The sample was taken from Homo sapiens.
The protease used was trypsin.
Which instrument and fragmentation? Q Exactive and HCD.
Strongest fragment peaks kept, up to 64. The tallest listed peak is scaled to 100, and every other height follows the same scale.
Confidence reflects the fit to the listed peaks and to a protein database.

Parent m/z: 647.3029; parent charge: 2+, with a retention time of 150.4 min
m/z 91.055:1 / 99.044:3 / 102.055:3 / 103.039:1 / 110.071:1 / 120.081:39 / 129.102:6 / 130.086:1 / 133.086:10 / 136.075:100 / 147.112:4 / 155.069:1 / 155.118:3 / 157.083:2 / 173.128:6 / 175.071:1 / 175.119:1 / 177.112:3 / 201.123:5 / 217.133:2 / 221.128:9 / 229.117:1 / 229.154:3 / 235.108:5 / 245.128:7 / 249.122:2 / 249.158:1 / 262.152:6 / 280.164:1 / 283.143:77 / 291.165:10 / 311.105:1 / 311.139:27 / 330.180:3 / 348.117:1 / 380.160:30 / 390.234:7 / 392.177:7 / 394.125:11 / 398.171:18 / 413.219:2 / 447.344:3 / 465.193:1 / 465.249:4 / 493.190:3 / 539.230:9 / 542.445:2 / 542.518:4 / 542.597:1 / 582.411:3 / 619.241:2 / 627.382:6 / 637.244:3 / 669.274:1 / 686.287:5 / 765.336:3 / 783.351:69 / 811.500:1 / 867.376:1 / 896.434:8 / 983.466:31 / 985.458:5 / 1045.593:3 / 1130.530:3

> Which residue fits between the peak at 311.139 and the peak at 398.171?
The difference is 87.032, which corresponds to serine (S), residue mass 87.032.

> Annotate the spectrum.
147.11 -> y1 | 291.17 -> y3 | 390.23 -> y4 | 539.23 -> y5 | 783.35 -> y7 | 392.18 -> y7(2+) | 896.43 -> y8 | 983.47 -> y9 | 1130.53 -> y10 | 311.14 -> b2 | 398.17 -> b3 | 129.10 -> y1-H2O | 130.09 -> y1-NH3 | 669.27 -> y6-NH3 | 765.34 -> y7-H2O | 380.16 -> b3-H2O | 283.14 -> a2 | 173.13 -> int(SL-CO) | 201.12 -> int(SL) | 217.13 -> int(PF-CO) | 235.11 -> int(FS) | 245.13 -> int(PF) | 394.13 -> int(PFC(+45.99)) | 493.19 -> int(PFC(+45.99)V) | 637.24 -> int(PFC(+45.99)VGS) | 120.08 -> imm. F | 136.08 -> imm. Y

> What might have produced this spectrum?
YFSLPFC(+45.99)VGSK
Certainty: 0.99
Other contenders: none

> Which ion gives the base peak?
The peak at m/z 136.075 comes from imm. Y, that is, the immonium ion of tyrosine.

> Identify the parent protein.
Transmembrane 9 superfamily member 3 (TM9SF3, Q9HD45), residues 60 to 70.